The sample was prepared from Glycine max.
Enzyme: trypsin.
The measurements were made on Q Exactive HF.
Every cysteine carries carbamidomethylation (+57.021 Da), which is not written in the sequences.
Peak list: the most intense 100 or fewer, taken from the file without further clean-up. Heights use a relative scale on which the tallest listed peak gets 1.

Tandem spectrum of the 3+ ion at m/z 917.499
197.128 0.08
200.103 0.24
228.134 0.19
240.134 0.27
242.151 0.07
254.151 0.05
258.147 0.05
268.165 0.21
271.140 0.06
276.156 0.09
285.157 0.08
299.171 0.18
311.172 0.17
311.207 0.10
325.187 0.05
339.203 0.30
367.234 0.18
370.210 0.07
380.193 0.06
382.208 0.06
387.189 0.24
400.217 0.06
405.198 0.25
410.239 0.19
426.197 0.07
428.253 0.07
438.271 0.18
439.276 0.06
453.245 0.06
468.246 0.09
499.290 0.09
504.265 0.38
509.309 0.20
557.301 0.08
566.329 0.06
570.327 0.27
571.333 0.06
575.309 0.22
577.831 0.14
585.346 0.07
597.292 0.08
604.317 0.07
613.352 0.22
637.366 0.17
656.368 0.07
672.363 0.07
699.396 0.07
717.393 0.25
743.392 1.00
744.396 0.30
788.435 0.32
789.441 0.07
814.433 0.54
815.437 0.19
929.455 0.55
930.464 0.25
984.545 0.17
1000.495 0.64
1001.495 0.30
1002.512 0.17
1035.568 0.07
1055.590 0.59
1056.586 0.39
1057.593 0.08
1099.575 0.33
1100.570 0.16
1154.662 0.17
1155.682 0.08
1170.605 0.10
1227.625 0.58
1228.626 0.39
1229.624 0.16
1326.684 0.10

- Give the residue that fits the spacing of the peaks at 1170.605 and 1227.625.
  It works out to 57.020, which fits glycine (G) (residue mass 57.021).

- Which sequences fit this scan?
  * LGVSAAAFAPVAVAAGAVGAVADAPAAVEEK (99%)

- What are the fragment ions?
  197.13 [internal PV], 200.10 [internal AAG], 228.13 [internal GAV], 240.13 [internal APA], 242.15 [internal AVA], 258.15 [y2-H2O], 268.17 [internal APV], 271.14 [internal AAGA], 276.16 [y2], 285.16 [internal GAVG], 299.17 [internal VAAG], 311.17 [internal APAA], 339.20 [b4-H2O], 367.23 [internal PVAV], 387.19 [y3-H2O], 405.20 [y3], 410.24 [b5-H2O], 428.25 [b5], 438.27 [internal PVAVA], 439.28 [internal PVAVA+i], 468.25 [internal PAAVE], 499.29 [b6], 504.27 [y4], 509.31 [internal PVAVAA], 557.30 [y5-H2O], 570.33 [b7], 571.33 [b7+i], 575.31 [y5], 597.29 [internal PAAVEE], 699.40 [b8-H2O], 717.39 [b8], 743.39 [y7], 744.40 [y7+i], 788.44 [b9], 789.44 [b9+i], 814.43 [y8], 815.44 [y8+i], 929.46 [y9], 930.46 [y9+i], 984.55 [b11], 1000.50 [y10], 1001.50 [y10+i], 1055.59 [b12], 1056.59 [b12+i], 1057.59 [b12+2i], 1099.58 [y11], 1100.57 [y11+i], 1154.66 [b13], 1170.61 [y12], 1227.63 [y13], 1228.63 [y13+i], 1229.62 [y13+2i], 1326.68 [y14]

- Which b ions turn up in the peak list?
  b5, b6, b7, b8, b9, b11, b12 and b13.

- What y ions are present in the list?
  y2, y3, y4, y5, y7, y8, y9, y10, y11, y12, y13 and y14.